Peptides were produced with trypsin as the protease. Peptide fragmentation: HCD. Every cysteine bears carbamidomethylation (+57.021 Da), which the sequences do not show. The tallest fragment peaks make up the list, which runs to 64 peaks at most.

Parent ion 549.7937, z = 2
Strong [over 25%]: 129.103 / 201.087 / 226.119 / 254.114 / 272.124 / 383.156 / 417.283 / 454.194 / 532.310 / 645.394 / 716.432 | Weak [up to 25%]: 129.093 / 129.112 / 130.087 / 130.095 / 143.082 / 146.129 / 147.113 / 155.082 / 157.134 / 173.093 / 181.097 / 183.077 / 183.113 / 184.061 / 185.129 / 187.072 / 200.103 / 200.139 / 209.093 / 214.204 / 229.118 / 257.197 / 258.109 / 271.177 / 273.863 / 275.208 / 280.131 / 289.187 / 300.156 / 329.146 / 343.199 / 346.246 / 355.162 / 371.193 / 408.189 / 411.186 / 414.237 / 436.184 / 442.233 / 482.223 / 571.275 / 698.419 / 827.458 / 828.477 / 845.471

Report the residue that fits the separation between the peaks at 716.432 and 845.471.
The match is glutamate (E): gap 129.039, residue mass 129.043.

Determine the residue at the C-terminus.
K (lysine).

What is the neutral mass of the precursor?
1097.573 Da, from (m/z − 1.00728) × 2.

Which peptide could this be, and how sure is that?
1. [Gln->pyro-Glu]-QAAEALDAAKK: very strong, 99%

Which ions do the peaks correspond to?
[(147.113, "y1"), (275.208, "y2"), (346.246, "y3"), (417.283, "y4"), (532.310, "y5"), (645.394, "y6"), (716.432, "y7"), (845.471, "y8"), (183.077, "b2"), (254.114, "b3"), (383.156, "b4"), (454.194, "b5"), (129.103, "y1-H2O"), (130.087, "y1-NH3"), (257.197, "y2-H2O"), (698.419, "y7-H2O"), (827.458, "y8-H2O"), (414.237, "y8-H2O^2+"), (436.184, "b5-H2O"), (155.082, "a2"), (226.119, "a3"), (355.162, "a4"), (143.082, "int(AA)"), (157.134, "int(AL-CO)"), (173.093, "int(AE-CO)"), (185.129, "int(AL)"), (187.072, "int(DA)"), (200.139, "int(AK)"), (201.087, "int(AE)"), (229.118, "int(LD)"), (258.109, "int(DAA)"), (271.177, "int(AAK)"), (272.124, "int(AAE)"), (300.156, "int(ALD)"), (371.193, "int(ALDA)")]